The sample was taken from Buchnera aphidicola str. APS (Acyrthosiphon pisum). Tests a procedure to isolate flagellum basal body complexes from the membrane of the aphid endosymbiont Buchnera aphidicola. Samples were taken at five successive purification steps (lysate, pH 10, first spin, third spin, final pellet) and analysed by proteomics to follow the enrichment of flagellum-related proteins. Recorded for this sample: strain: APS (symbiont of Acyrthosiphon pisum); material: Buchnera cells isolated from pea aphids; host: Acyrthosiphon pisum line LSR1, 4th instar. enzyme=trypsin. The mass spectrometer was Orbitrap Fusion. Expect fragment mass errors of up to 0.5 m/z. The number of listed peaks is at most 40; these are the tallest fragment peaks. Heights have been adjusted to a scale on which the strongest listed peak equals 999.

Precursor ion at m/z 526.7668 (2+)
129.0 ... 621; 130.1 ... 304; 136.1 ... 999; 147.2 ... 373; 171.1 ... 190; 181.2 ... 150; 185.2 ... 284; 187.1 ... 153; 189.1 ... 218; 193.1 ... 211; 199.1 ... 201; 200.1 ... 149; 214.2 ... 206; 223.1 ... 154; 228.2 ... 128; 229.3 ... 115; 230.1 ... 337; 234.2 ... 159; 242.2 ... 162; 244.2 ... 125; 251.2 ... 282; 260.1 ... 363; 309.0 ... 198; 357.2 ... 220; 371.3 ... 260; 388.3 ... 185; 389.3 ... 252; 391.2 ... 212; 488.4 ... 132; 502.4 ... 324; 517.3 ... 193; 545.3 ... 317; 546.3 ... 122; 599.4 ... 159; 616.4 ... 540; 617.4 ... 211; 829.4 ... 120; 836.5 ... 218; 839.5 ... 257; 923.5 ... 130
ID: ESGYNIELK
Reliability: 0.99
Modifications: none
Molecular formula: C46H73N11O17
Backbone bonds with an ion: 7 of 8
Order not shown by the fragments: G3-Y4
Fragment assignments:
m/z 147.2: y1
m/z 260.1: y2
m/z 389.3: y3
m/z 502.4: y4
m/z 616.4: y5
m/z 309.0: y5²⁺
m/z 836.5: y7
m/z 923.5: y8
m/z 129.0: y1-H2O
m/z 242.2: y2-H2O
m/z 371.3: y3-H2O
m/z 599.4: y5-NH3
m/z 199.1: b2-H2O
m/z 189.1: a2
m/z 136.1: imm. Y
m/z 617.4: y5 iso1